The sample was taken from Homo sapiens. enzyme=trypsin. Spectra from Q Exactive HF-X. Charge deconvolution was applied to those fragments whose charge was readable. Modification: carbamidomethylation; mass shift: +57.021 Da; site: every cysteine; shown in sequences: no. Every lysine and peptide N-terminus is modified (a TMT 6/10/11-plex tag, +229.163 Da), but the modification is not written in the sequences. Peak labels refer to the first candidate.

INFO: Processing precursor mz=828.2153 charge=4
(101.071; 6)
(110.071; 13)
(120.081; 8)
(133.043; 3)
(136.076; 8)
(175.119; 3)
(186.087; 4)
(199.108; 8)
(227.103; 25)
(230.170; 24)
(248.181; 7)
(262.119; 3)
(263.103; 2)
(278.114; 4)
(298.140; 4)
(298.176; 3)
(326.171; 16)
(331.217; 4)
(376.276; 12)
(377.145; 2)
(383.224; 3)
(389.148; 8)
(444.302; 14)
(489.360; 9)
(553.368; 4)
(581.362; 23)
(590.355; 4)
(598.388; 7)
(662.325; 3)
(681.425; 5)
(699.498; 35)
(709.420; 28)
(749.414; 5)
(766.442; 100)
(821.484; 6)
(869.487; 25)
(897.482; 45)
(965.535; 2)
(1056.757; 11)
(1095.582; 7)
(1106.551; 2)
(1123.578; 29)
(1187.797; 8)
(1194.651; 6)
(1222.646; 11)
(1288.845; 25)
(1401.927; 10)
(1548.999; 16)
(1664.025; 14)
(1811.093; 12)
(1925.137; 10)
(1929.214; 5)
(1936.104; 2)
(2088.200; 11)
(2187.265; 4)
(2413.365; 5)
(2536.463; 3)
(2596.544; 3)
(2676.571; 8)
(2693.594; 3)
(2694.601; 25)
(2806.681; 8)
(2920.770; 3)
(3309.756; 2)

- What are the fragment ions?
    101.07 imm Q
  110.07 imm H
  120.08 imm F
  136.08 imm Y
  186.09 QG internal
  199.11 PE-CO internal
  227.10 PE internal
  230.17 cleaved tag
  262.12 NF internal
  263.10 FD internal
  278.11 YN internal
  326.17 PEV internal
  331.22 b1
  376.28 y1
  377.15 NFD internal
  444.30 b2
  489.36 y2
  553.37 a3
  581.36 b3
  590.36 TMK internal
  681.43 a4
  699.50 y4
  709.42 b4
  749.41 b5-NH3
  766.44 b5
  869.49 a6
  897.48 b6
  1056.76 y5
  1095.58 a8
  1106.55 b8-NH3
  1123.58 b8
  1187.80 y6
  1194.65 a9
  1222.65 b9
  1288.85 y7
  1401.93 y8
  1549.00 y9
  1664.03 y10
  1811.09 y11
  1925.14 y12
  2088.20 y13
  2187.27 y14
  2413.37 y16

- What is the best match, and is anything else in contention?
  - TLHQGMPEVYNFDFITMKPILK	99%

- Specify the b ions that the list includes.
  b1, b2, b3, b4, b5, b6, b8 and b9.